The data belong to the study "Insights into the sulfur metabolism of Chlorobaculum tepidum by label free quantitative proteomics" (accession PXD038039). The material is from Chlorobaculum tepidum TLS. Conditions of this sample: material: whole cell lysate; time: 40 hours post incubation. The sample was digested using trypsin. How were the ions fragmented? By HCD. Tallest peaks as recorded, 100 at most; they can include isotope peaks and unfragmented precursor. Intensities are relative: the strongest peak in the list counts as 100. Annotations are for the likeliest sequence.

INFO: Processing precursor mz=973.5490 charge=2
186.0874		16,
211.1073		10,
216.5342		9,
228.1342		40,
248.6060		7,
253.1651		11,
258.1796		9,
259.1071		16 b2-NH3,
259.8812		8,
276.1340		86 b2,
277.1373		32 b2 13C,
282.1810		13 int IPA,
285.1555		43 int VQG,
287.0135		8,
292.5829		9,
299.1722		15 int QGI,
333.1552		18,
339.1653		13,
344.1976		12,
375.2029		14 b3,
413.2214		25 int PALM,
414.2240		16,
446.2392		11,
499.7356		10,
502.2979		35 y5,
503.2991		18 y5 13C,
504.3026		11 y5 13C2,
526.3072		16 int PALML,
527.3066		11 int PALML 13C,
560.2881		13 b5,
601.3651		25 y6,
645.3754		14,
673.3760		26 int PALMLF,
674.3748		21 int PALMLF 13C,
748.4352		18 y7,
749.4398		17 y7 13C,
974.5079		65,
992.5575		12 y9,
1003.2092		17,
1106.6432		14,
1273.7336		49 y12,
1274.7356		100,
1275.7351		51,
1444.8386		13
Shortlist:
- FQVQGIPALMLFVGGQLK (highly likely)
Modifications: none | Error: -1.3 ppm | Intensity explained: 52% | Bonds covered: 8 of 17 | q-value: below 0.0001 | Precursor neutral mass: 1945.083 Da